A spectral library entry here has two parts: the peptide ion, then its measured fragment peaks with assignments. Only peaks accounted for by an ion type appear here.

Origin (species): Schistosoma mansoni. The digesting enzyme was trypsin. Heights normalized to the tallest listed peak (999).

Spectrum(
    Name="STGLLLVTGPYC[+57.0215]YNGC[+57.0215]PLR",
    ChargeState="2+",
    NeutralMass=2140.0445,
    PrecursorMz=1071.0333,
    data=[(171.077, 16, "b2-H2O"), (175.119, 23, "y1"), (201.123, 17, "internal VT"), (227.175, 27, "internal LL"), (228.098, 52, "b3-H2O"), (246.109, 35, "b3"), (272.160, 23, "internal TGL"), (284.196, 47, "internal GLL"), (331.198, 68, "a4"), (341.183, 81, "b4-H2O"), (359.193, 75, "b4"), (385.256, 19, "y3"), (444.284, 36, "a5"), (454.267, 106, "b5-H2O"), (472.278, 89, "b5"), (557.366, 22, "a6"), (567.351, 32, "b6-H2O"), (585.362, 19, "b6"), (602.308, 20, "y5"), (879.417, 35, "y7"), (1039.438, 44, "y8"), (1299.561, 374, "y10"), (1356.580, 635, "y11"), (1457.629, 999, "y12"), (1556.698, 514, "y13"), (1669.773, 325, "y14")]
)
Confidence: high, 99%

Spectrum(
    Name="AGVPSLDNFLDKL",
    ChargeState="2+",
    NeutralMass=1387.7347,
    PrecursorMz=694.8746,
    data=[(120.081, 169, "imm(F)"), (129.066, 98, "b2"), (132.102, 50, "y1"), (228.134, 153, "b3"), (260.197, 288, "y2"), (357.213, 46, "y3-H2O"), (375.224, 159, "y3"), (377.145, 130, "internal DNF"), (413.203, 362, "internal PSLD"), (488.306, 149, "y4"), (490.230, 125, "internal LDNF"), (527.245, 86, "internal PSLDN"), (581.309, 63, "y10++"), (635.375, 127, "y5"), (674.315, 198, "internal PSLDNF"), (749.426, 404, "y6"), (846.440, 62, "y7-H2O"), (864.444, 467, "y7"), (977.532, 270, "y8"), (1046.547, 87, "y9-H2O"), (1064.564, 979, "y9"), (1161.617, 999, "y10")]
)
Confidence: high, 99%

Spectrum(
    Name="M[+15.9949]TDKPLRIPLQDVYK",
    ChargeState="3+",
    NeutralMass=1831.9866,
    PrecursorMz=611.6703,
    data=[(129.102, 999, "y1-H2O"), (130.086, 553, "y1-NH3"), (136.076, 710, "imm(Y)"), (147.113, 601, "y1"), (185.092, 100, "b2-CH4SO"), (249.090, 186, "b2"), (292.166, 74, "y2-H2O"), (310.176, 571, "y2"), (339.204, 96, "internal PLQ"), (364.118, 82, "b3"), (409.244, 244, "y3"), (454.230, 207, "internal PLQD"), (524.272, 75, "y4"), (862.466, 292, "y7"), (971.538, 65, "b8"), (1341.784, 605, "y11"), (1424.751, 481, "b12"), (1469.885, 306, "y12"), (1584.908, 213, "y13")]
)
Confidence: high, 99%

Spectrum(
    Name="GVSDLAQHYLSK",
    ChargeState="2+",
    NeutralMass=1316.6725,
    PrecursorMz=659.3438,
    data=[(101.071, 21, "imm(Q)"), (110.071, 110, "imm(H)"), (129.102, 999, "a2"), (130.086, 98, "y1-NH3"), (136.076, 94, "imm(Y)"), (147.113, 126, "y1"), (157.097, 256, "b2"), (201.123, 22, "internal LS"), (203.067, 59, "internal SD"), (226.118, 29, "b3-H2O"), (234.145, 168, "y2"), (244.129, 26, "b3"), (301.130, 57, "internal HY"), (316.150, 49, "internal SDL"), (337.162, 40, "internal AQH"), (341.146, 21, "b4-H2O"), (347.229, 46, "y3"), (359.157, 61, "b4"), (414.214, 30, "internal HYL"), (429.189, 17, "internal QHY"), (500.224, 53, "internal AQHY"), (510.293, 172, "y4"), (629.344, 27, "y5-H2O"), (647.350, 201, "y5"), (757.399, 20, "y6-H2O"), (758.384, 80, "y6-NH3"), (775.413, 79, "y6"), (846.448, 297, "y7"), (959.529, 95, "y8"), (971.456, 37, "b9"), (1074.555, 65, "y9"), (1084.533, 33, "b10"), (1161.587, 285, "y10")]
)
Confidence: high, 99%

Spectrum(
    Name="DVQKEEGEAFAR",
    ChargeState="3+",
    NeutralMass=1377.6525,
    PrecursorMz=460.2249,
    data=[(101.071, 70, "imm(Q)"), (102.055, 148, "imm(E)"), (120.081, 163, "imm(F)"), (158.092, 38, "y1-NH3"), (175.119, 217, "y1"), (187.072, 46, "internal EG"), (187.108, 999, "a2"), (191.118, 37, "internal AF-CO"), (215.103, 105, "b2"), (219.113, 21, "internal AF"), (229.130, 49, "y2-NH3"), (246.156, 165, "y2"), (386.203, 17, "internal QKE"), (393.225, 246, "y3"), (464.262, 397, "y4"), (575.290, 21, "y5-H2O"), (593.307, 80, "y5"), (600.301, 18, "b5"), (650.325, 391, "y6"), (761.358, 87, "y7-H2O"), (779.367, 259, "y7"), (890.396, 95, "y8-H2O"), (908.411, 381, "y8")]
)
Confidence: high, 99%